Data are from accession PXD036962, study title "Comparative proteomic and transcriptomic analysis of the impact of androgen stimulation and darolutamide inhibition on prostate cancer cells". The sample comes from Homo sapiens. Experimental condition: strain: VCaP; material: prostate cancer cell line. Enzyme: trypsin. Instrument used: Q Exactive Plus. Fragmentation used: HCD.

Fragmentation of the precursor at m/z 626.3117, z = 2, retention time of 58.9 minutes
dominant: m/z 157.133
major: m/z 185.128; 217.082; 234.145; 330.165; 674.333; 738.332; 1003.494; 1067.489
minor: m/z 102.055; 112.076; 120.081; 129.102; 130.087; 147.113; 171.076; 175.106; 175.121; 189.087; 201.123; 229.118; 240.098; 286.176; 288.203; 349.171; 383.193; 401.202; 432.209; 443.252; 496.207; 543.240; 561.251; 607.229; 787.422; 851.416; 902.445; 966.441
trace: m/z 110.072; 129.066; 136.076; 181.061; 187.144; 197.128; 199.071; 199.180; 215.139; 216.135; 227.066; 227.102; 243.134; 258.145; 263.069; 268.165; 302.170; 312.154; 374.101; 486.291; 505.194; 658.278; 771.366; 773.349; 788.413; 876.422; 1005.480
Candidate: AITDIIEM[Oxidation]DSK
Posterior probability: 99%
Modifications: oxidation on M8
Molecular formula: C52H90N12O21S
Error: +1.9 ppm
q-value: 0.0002
Protein: Rab5 GDP/GTP exchange factor (RABGEF1, Q9UJ41)
Residues: 271-281
Order not shown by the fragments: A1-I2, I6-E7
Assignments: 102.055 is Imm-E, 129.102 is y1-H2O, 130.087 is y1-NH3, 147.113 is y1, 157.133 is a2, 185.128 is b2, 187.144 is int(IT-CO), 189.087 is int(TD-CO), 197.128 is int(IT-H2O), 199.071 is int(TD-H2O), 201.123 is int(DI-CO), 215.139 is int(IT), 216.135 is y2-H2O, 217.082 is int(TD), 229.118 is int(DI), 234.145 is y2, 243.134 is int(IE), 263.069 is int(M[Oxidation]D), 268.165 is b3-H2O, 286.176 is b3, 312.154 is int(ITD-H2O), 330.165 is int(ITD), 349.171 is y3, 383.193 is b4-H2O, 401.202 is b4, 432.209 is y4-CH4SO, 443.252 is int(ITDI), 496.207 is y4, 505.194 is int(IEM[Oxidation]D), 561.251 is y5-CH4SO, 674.333 is y6-CH4SO, 738.332 is y6, 787.422 is y7-CH4SO, 851.416 is y7, 902.445 is y8-CH4SO, 966.441 is y8, 1003.494 is y9-CH4SO, 1067.489 is y9